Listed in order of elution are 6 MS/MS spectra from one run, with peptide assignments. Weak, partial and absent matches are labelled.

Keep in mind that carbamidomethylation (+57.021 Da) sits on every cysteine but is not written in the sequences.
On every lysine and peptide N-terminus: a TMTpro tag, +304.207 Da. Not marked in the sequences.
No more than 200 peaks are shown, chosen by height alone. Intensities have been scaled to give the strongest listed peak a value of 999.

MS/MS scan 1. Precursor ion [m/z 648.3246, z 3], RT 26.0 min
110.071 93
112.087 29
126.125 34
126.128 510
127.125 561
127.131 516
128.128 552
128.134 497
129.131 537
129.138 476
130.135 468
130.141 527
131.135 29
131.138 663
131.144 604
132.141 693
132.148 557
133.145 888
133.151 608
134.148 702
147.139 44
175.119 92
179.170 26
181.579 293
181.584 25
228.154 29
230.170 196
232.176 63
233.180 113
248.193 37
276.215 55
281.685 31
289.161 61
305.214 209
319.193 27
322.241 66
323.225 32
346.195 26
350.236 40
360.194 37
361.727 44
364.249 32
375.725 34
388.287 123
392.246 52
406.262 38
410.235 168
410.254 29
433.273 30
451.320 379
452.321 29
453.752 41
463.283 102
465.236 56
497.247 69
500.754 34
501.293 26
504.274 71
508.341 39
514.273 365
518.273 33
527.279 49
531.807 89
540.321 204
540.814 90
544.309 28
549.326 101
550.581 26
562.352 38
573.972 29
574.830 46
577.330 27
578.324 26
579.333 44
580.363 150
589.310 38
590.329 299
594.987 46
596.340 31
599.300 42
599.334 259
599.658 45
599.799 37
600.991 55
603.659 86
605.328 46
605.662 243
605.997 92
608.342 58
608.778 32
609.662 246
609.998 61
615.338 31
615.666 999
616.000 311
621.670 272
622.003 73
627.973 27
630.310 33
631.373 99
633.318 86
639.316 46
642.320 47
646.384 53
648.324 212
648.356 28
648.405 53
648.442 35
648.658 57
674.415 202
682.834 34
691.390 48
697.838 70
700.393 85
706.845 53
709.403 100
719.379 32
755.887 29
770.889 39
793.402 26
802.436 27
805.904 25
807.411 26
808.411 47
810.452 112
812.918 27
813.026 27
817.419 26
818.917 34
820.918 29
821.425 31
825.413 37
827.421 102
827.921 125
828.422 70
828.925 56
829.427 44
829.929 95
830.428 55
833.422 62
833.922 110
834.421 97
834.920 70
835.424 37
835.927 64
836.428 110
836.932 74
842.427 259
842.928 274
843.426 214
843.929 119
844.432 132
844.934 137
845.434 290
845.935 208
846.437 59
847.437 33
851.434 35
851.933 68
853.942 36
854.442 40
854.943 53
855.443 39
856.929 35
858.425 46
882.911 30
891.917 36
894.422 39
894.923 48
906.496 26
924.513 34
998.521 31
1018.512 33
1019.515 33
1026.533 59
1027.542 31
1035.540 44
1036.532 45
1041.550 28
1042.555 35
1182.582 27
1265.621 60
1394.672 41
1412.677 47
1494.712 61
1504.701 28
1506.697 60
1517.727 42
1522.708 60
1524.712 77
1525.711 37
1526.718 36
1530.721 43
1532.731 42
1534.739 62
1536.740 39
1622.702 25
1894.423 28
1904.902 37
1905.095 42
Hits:
#1 TRTSS(+79.97)SETEEK - leaning, 65%
#2 TRTS(+79.97)SSETEEK - doubtful, 30%
These differ only in where the modification sits.
Assignments (top candidate):
112.087  imm(R-NH3)
126.125  reporter ion
126.128  reporter ion
127.125  reporter ion
127.131  reporter ion
128.128  reporter ion
128.134  reporter ion
129.131  reporter ion
129.138  reporter ion
130.135  reporter ion
130.141  reporter ion
131.135  reporter ion
131.138  reporter ion
131.144  reporter ion
132.141  reporter ion
132.148  reporter ion
133.145  reporter ion
133.151  reporter ion
134.148  reporter ion
281.685  b2++
305.214  tag ion
375.725  b4++
406.262  b1
410.235  b5-H3PO4++
451.320  y1
452.321  y1 isotope
453.752  b6-H3PO4++
518.273  b7-H3PO4++
562.352  y2-H2O
580.363  y2
608.778  b8-H2O++
615.666  prec-H3PO4+++
616.000  prec-H3PO4+++ isotope
633.318  b9-H3PO4++
642.320  prec-H2O+++
646.384  b3-NH3
648.324  prec+++
691.390  y3-H2O
697.838  b10-H3PO4++
709.403  y3
810.452  y4
906.496  b6-H3PO4
1026.533  y6
1027.542  y6 isotope
1035.540  b7-H3PO4
1182.582  y8-H3PO4
1265.621  b9-H3PO4
1394.672  b10-H3PO4

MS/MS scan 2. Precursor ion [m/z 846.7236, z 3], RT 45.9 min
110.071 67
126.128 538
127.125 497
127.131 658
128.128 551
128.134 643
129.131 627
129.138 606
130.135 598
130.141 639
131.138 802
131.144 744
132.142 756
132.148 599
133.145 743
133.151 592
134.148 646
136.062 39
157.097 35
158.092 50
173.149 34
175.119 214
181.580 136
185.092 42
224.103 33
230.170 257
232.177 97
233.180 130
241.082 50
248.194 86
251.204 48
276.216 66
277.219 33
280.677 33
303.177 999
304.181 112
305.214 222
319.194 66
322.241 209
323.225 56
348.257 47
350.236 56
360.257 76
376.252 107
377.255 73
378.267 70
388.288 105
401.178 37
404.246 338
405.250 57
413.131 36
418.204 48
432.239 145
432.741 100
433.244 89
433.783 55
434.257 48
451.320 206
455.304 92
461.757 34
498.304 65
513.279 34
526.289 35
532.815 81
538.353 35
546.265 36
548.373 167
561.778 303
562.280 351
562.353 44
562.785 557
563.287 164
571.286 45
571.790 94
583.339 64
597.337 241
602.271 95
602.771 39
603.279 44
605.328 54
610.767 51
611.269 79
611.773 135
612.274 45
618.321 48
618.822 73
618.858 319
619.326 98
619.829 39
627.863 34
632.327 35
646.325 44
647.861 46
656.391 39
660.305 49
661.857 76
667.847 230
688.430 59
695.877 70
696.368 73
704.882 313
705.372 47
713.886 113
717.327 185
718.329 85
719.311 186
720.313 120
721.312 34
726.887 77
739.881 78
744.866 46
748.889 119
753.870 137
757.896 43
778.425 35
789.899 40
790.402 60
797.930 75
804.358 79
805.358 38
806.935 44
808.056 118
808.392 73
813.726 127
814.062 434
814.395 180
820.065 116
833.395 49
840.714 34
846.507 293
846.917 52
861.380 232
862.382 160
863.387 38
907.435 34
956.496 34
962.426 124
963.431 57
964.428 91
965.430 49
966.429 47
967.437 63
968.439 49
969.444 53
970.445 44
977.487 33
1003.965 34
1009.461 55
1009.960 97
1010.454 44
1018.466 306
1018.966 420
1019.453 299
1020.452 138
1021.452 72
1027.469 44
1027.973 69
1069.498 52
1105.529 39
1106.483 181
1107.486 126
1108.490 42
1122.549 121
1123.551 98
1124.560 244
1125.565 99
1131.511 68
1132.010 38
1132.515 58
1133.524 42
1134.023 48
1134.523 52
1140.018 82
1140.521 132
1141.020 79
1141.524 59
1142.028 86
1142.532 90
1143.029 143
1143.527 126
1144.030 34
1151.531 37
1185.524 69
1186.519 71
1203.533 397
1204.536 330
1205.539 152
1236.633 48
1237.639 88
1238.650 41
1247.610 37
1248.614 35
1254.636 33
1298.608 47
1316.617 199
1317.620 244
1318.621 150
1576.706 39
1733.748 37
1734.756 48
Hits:
#1 TRAYS(+79.97)GSDLPSGTGSGGGGADGAR - tentative, 50%
#2 TRAYSGS(+79.97)DLPSGTGSGGGGADGAR - doubtful, 30%
#3 T(+79.97)RAYSGSDLPSGTGSGGGGADGAR - doubtful, 15%
These differ only in where the modification sits.
Assignments (top candidate):
126.128  reporter ion
127.125  reporter ion
127.131  reporter ion
128.128  reporter ion
128.134  reporter ion
129.131  reporter ion
129.138  reporter ion
130.135  reporter ion
130.141  reporter ion
131.138  reporter ion
131.144  reporter ion
132.142  reporter ion
132.148  reporter ion
133.145  reporter ion
133.151  reporter ion
134.148  reporter ion
157.097  internal PS-CO
158.092  y1-NH3
175.119  y1
185.092  internal PS
303.177  y3
304.181  y3 isotope
305.214  tag ion
378.267  a1
401.178  y4-NH3
418.204  y4
461.757  b6-H3PO4++
546.265  y6
562.785  b8-H3PO4++
563.287  b8-H3PO4++ isotope
602.271  y15++
602.771  y15++ isotope
611.773  b8++
612.274  b8++ isotope
619.326  b9-H3PO4++
619.829  b9-H3PO4++ isotope
660.305  y8
717.327  y9
718.329  y9 isotope
739.881  b12-H3PO4++
790.402  b13-H3PO4++
804.358  y10
805.358  y10 isotope
814.062  prec-H3PO4+++
814.395  prec-H3PO4+++ isotope
840.714  prec-H2O+++
861.380  y11
862.382  y11 isotope
863.387  y11 2nd isotope
962.426  y12
963.431  y12 isotope
1019.453  y13
1020.452  y13 isotope
1021.452  y13 2nd isotope
1069.498  b21-H3PO4++
1106.483  y14
1107.486  y14 isotope
1108.490  y14 2nd isotope
1124.560  b8-H3PO4
1125.565  b8-H3PO4 isotope
1185.524  y15-H2O
1186.519  y15-H2O isotope
1203.533  y15
1204.536  y15 isotope
1205.539  y15 2nd isotope
1237.639  b9-H3PO4
1238.650  b9-H3PO4 isotope
1298.608  y16-H2O
1316.617  y16
1317.620  b9-H2O
1318.621  b9-H2O isotope

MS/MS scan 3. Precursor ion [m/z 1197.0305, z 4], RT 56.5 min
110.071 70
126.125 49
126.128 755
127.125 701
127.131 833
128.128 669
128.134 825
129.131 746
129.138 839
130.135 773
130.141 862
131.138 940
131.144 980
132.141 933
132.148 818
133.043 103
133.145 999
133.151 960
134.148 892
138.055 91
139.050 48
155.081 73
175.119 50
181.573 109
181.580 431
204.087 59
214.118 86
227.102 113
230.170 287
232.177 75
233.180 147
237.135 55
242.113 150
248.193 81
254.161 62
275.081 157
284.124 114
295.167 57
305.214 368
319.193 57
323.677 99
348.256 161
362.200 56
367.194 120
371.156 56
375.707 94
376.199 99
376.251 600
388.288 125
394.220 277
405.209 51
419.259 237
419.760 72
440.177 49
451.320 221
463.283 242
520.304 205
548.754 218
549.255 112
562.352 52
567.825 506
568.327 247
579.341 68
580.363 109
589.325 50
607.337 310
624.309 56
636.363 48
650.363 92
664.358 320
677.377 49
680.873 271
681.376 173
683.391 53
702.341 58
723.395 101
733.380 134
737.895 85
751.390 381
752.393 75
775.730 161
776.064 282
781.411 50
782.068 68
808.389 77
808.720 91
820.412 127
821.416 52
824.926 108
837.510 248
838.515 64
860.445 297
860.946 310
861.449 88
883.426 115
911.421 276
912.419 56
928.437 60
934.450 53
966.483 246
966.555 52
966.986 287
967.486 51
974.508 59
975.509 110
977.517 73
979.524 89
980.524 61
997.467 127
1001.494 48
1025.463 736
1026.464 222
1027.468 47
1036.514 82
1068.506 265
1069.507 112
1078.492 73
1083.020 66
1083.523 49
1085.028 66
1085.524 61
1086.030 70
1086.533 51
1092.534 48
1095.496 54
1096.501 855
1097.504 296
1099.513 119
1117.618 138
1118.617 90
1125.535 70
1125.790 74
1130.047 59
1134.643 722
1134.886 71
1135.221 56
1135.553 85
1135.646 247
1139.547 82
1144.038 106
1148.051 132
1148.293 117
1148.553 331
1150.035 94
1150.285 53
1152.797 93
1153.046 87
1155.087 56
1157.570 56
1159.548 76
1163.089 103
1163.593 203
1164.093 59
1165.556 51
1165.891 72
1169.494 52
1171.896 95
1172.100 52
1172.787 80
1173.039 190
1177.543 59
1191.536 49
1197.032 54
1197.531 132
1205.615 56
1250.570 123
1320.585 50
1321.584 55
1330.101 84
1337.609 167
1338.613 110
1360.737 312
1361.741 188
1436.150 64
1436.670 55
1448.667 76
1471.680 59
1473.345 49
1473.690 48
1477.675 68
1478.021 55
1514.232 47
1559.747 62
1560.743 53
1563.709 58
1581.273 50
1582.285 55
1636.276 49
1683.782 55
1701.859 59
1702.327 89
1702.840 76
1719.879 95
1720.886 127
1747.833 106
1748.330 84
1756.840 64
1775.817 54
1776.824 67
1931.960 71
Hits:
#1 ASGSGSCNAPGSPEGSSQLCS(+79.97)PRAS(+79.97)PDASSNPEPAETREK - leaning, 70%
#2 ASGSGSCNAPGSPEGS(+79.97)SQLCSPRAS(+79.97)PDASSNPEPAETREK - doubtful, 10%
#3 ASGSGSCNAPGSPEGSS(+79.97)QLCSPRAS(+79.97)PDASSNPEPAETREK - doubtful, 10%
These differ only in where the modification sits.
Assignments (top candidate):
126.125  reporter ion
126.128  reporter ion
127.125  reporter ion
127.131  reporter ion
128.128  reporter ion
128.134  reporter ion
129.131  reporter ion
129.138  reporter ion
130.135  reporter ion
130.141  reporter ion
131.138  reporter ion
131.144  reporter ion
132.141  reporter ion
132.148  reporter ion
133.043  imm(C(cam))
133.145  reporter ion
133.151  reporter ion
134.148  reporter ion
155.081  internal PG
227.102  internal PE
242.113  internal PGS
254.161  internal PR
275.081  internal CN
284.124  internal PEG
305.214  tag ion
348.256  a1
371.156  internal GSPE
376.251  b1
419.259  y4++
419.760  y4++ isotope
451.320  y1
463.283  b2
520.304  b3
562.352  y2-H2O
567.825  y7++
568.327  y7++ isotope
579.341  a4
580.363  y2
589.325  b4-H2O
607.337  b4
636.363  a5
664.358  b5
680.873  y9++
681.376  y9++ isotope
723.395  a6
733.380  b6-H2O
737.895  y10++
751.390  b6
752.393  b6 isotope
781.411  y11++
808.389  y19+++
808.720  y19+++ isotope
824.926  y12++
837.510  y4
838.515  y4 isotope
860.445  y13++
860.946  y13++ isotope
861.449  y13++ 2nd isotope
883.426  a7
911.421  b7
912.419  b7 isotope
966.483  y15++
966.555  y5
966.986  y15++ isotope
967.486  y15++ 2nd isotope
997.467  a8
1025.463  b8
1026.464  b8 isotope
1027.468  b8 2nd isotope
1036.514  y17-H3PO4++
1068.506  a9
1069.507  a9 isotope
1078.492  b9-H2O
1096.501  b9
1097.504  b9 isotope
1117.618  y7-NH3
1118.617  y7-NH3 isotope
1134.643  y7
1163.089  y19-H3PO4++
1163.593  y19-H3PO4++ isotope
1164.093  y19-H3PO4++ 2nd isotope
1197.032  prec++++
1250.570  b11
1320.585  b12-NH3
1321.584  b12-NH3 isotope
1337.609  b12
1338.613  b12 isotope
1360.737  y9
1361.741  y9 isotope
1563.709  b14
1701.859  y13-H2O
1719.879  y13
1720.886  y13 isotope
1931.960  y15

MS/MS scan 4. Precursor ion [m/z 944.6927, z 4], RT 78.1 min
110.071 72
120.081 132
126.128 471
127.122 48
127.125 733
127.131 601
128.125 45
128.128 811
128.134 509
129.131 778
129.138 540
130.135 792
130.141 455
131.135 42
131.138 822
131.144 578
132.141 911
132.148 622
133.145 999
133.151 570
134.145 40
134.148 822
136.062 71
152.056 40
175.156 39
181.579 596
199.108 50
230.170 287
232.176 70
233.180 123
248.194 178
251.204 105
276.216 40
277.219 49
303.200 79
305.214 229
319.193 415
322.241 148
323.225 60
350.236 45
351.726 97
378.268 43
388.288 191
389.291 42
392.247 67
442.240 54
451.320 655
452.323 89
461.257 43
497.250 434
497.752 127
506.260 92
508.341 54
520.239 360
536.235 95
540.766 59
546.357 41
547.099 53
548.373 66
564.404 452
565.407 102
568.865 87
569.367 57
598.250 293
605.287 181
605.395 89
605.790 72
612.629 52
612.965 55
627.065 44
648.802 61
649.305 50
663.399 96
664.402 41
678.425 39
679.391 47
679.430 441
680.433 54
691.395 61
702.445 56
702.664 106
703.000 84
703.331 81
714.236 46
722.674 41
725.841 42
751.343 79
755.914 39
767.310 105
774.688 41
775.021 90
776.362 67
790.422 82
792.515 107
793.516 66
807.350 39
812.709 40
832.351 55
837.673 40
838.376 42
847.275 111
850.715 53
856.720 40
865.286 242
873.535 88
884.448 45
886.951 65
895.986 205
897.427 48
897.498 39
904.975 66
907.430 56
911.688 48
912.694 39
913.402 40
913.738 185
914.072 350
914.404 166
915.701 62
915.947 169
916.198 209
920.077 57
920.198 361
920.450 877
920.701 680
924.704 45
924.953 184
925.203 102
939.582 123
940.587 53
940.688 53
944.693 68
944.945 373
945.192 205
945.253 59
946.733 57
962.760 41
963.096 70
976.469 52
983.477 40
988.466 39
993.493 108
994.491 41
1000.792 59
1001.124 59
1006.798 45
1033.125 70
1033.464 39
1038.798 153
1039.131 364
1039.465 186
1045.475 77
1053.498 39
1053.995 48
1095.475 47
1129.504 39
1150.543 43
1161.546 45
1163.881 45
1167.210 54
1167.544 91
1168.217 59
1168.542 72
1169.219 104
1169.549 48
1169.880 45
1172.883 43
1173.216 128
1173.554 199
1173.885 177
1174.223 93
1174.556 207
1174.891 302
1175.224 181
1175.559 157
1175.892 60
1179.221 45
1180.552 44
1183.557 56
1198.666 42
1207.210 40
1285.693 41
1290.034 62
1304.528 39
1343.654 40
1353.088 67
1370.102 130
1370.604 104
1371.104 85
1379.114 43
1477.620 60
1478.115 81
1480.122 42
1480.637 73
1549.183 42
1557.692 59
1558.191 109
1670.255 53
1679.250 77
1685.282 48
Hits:
#1 SSGGREDSESPGTQRSNSS(+79.97)EASSGDFLDLK - doubtful, 20%
#2 SSGGREDSESPGTQRSNS(+79.97)SEASSGDFLDLK - doubtful, 20%
#3 SSGGREDSESPGTQRSNSSEAS(+79.97)SGDFLDLK - doubtful, 15%
#4 SSGGREDSESPGTQRS(+79.97)NSSEASSGDFLDLK - doubtful, 15%
#5 none of these - doubtful, 30%
These differ only in where the modification sits.
Assignments (top candidate):
120.081  imm(F)
126.128  reporter ion
127.122  reporter ion
127.125  reporter ion
127.131  reporter ion
128.125  reporter ion
128.128  reporter ion
128.134  reporter ion
129.131  reporter ion
129.138  reporter ion
130.135  reporter ion
130.141  reporter ion
131.135  reporter ion
131.138  reporter ion
131.144  reporter ion
132.141  reporter ion
132.148  reporter ion
133.145  reporter ion
133.151  reporter ion
134.145  reporter ion
134.148  reporter ion
305.214  tag ion
392.247  b1
451.320  y1
452.323  y1 isotope
497.250  b7++
497.752  b7++ isotope
540.766  b8++
564.404  y2
565.407  y2 isotope
605.287  b9++
605.790  b9++ isotope
612.629  b15+++
612.965  b15+++ isotope
648.802  b10++
649.305  b10++ isotope
679.430  y3
680.433  y3 isotope
725.841  b12++
776.362  b13++
792.515  y4
793.516  y4 isotope
807.350  b20+++
920.198  prec-H3PO4++++
920.450  prec-H3PO4++++ isotope
920.701  prec-H3PO4++++ 2nd isotope
939.582  y5
940.587  y5 isotope
944.693  prec++++
976.469  b7-NH3
993.493  b7
994.491  b7 isotope
1053.498  b18-H2O++
1053.995  b18-H2O++ isotope
1198.666  y8
1285.693  y9
1370.102  b25-H3PO4++
1370.604  b25-H3PO4++ isotope
1371.104  b25-H3PO4++ 2nd isotope
1557.692  b28-H3PO4++
1558.191  b28-H3PO4++ isotope

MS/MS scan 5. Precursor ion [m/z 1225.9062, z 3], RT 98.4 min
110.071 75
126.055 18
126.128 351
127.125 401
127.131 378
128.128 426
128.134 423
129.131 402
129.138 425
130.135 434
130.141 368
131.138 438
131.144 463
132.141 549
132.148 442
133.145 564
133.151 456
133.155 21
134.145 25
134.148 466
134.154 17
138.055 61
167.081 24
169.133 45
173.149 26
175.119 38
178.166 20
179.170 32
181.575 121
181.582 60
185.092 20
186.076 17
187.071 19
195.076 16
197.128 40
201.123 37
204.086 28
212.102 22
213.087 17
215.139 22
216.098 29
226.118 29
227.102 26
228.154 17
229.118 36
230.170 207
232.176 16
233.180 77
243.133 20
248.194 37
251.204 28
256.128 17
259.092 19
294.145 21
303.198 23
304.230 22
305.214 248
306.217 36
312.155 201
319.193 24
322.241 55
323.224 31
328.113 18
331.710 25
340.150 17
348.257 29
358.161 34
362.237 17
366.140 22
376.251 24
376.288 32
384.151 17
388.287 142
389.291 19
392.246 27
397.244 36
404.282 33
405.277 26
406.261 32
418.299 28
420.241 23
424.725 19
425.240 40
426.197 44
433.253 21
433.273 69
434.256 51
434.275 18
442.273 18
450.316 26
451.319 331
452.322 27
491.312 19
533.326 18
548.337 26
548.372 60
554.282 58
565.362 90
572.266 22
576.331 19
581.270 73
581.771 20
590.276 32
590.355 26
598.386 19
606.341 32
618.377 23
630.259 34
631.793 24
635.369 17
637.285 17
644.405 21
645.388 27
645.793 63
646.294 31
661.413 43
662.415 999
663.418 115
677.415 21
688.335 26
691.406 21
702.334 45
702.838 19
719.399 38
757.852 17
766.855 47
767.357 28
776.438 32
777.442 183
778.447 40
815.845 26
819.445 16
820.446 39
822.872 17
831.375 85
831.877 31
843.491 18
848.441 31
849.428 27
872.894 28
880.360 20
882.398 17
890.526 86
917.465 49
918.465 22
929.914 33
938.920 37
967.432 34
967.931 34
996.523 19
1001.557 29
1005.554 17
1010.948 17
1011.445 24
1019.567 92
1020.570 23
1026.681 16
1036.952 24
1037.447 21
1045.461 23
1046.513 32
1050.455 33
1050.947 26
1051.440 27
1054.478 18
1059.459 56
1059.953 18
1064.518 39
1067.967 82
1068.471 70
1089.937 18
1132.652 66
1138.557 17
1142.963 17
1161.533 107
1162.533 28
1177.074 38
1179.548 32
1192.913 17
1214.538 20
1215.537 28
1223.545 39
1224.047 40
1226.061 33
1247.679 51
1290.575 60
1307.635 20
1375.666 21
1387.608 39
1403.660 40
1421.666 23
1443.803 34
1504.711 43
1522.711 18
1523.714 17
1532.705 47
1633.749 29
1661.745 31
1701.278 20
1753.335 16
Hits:
#1 EREES(+79.97)EDELEETNGSNPVDIEIDPNK - confident, 99%
Intensity explained: 79%
Assignments:
126.128  reporter ion
127.125  reporter ion
127.131  reporter ion
128.128  reporter ion
128.134  reporter ion
129.131  reporter ion
129.138  reporter ion
130.135  reporter ion
130.141  reporter ion
131.138  reporter ion
131.144  reporter ion
132.141  reporter ion
132.148  reporter ion
133.145  reporter ion
133.151  reporter ion
133.155  reporter ion
134.145  reporter ion
134.148  reporter ion
134.154  reporter ion
169.133  internal PV-CO
185.092  internal DP-CO
197.128  internal PV
201.123  internal DI-CO
212.102  internal NP
213.087  internal DP
215.139  internal EL-CO
216.098  internal TN
229.118  internal DI
243.133  internal EL
259.092  internal EE
305.214  tag ion
306.217  tag ion isotope
312.155  internal PVD
331.710  y3++
340.150  internal DEL-H2O
358.161  internal DEL
406.261  a1
424.725  b4++
425.240  internal PVDI
426.197  internal NPVD
434.256  b1
451.319  y1
452.322  y1 isotope
548.337  y2-NH3
554.282  internal PVDIE
565.362  y2
581.270  b7-H3PO4++
581.771  b7-H3PO4++ isotope
590.355  b2
630.259  b7++
644.405  y3-H2O
645.388  y3-NH3
645.793  b8-H3PO4++
646.294  b8-H3PO4++ isotope
662.415  y3
663.418  y3 isotope
691.406  a3
702.334  b9-H3PO4++
702.838  b9-H3PO4++ isotope
719.399  b3
766.855  b10-H3PO4++
767.357  b10-H3PO4++ isotope
777.442  y4
778.447  y4 isotope
815.845  b10++
820.446  a4
831.375  b11-H3PO4++
831.877  b11-H3PO4++ isotope
848.441  b4
880.360  b11++
890.526  y5
917.465  b5-H3PO4
918.465  b5-H3PO4 isotope
938.920  b13-H3PO4++
967.432  b14-H3PO4++
967.931  b14-H3PO4++ isotope
1001.557  y6-H2O
1010.948  b15-H3PO4++
1011.445  b15-H3PO4++ isotope
1019.567  y6
1020.570  y6 isotope
1046.513  b6-H3PO4
1067.967  b16-H3PO4++
1068.471  b16-H3PO4++ isotope
1132.652  y7
1161.533  b7-H3PO4
1162.533  b7-H3PO4 isotope
1223.545  b19-H3PO4++
1224.047  b19-H3PO4++ isotope
1247.679  y8
1290.575  b8-H3PO4
1403.660  b9-H3PO4
1443.803  y10
1532.705  b10-H3PO4
1661.745  b11-H3PO4

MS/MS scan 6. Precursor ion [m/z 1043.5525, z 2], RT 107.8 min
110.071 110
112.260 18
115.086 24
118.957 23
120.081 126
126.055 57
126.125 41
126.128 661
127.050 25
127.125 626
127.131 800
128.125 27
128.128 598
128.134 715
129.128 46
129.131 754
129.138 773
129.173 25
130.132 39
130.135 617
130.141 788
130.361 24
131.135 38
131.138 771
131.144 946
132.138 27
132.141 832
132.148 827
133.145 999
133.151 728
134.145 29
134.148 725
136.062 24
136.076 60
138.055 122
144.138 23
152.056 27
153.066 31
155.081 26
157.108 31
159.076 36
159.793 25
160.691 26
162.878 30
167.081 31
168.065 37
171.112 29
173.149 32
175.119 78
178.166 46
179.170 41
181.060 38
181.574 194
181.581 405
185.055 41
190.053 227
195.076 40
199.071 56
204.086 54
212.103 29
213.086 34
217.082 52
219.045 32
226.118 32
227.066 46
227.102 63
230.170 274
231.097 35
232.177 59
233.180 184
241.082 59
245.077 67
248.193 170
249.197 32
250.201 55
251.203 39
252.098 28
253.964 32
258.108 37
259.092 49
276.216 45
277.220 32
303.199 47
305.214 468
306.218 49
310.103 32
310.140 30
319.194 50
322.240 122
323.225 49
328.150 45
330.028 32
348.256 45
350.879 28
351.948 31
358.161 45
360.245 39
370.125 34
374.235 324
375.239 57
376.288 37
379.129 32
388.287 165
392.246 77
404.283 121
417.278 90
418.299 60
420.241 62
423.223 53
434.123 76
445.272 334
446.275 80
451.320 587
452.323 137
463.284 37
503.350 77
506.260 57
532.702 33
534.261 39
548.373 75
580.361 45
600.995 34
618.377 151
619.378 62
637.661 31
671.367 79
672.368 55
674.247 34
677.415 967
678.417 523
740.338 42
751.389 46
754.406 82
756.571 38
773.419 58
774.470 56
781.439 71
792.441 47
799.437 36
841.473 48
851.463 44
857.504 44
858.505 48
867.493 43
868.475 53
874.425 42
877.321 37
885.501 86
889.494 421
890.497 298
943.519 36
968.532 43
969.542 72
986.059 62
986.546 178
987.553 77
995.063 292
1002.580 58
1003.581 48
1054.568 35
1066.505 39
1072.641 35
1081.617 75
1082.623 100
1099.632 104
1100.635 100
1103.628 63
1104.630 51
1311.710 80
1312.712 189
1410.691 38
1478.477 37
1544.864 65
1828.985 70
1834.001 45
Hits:
#1 SAPET(+79.97)LTLPDPEK - tentative, 60%
#2 S(+79.97)APETLTLPDPEK - tentative, 40%
These differ only in where the modification sits.
Assignments (top candidate):
126.125  reporter ion
126.128  reporter ion
127.125  reporter ion
127.131  reporter ion
128.125  reporter ion
128.128  reporter ion
128.134  reporter ion
129.128  reporter ion
129.131  reporter ion
129.138  reporter ion
130.132  reporter ion
130.135  reporter ion
130.141  reporter ion
131.135  reporter ion
131.138  reporter ion
131.144  reporter ion
132.138  reporter ion
132.141  reporter ion
132.148  reporter ion
133.145  reporter ion
133.151  reporter ion
134.145  reporter ion
134.148  reporter ion
305.214  tag ion
306.218  tag ion isotope
310.140  internal PDP
392.246  b1
423.223  internal LPDP
445.272  b2-H2O
446.275  b2-H2O isotope
451.320  y1
452.323  y1 isotope
463.284  b2
580.361  y2
671.367  b4-H2O
672.368  b4-H2O isotope
677.415  y3
678.417  y3 isotope
792.441  y4
885.501  b6-H3PO4
889.494  y5
890.497  y5 isotope
986.546  b7-H3PO4
987.553  b7-H3PO4 isotope
1002.580  y6
1003.581  y6 isotope
1066.505  b7-H2O
1099.632  b8-H3PO4
1100.635  b8-H3PO4 isotope
1103.628  y7
1104.630  y7 isotope
1311.710  b10-H3PO4

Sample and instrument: This one is from Mus musculus. The study asks how the Parkinson's disease-linked LRRK2 G2019S variant, and a kinase-dead D1994A mutant, change LRRK2 substrate phosphorylation in mouse bone marrow-derived macrophages after lysosomal damage. Wild-type and mutant macrophages, untreated or treated with LLOMe, were compared by TMTpro 16-plex proteomics and phosphoproteomics with four replicates per condition. The sample: material: bone marrow-derived macrophages. Enzymatic digestion was performed using trypsin. Note that the data were acquired on Orbitrap Eclipse with HCD fragmentation.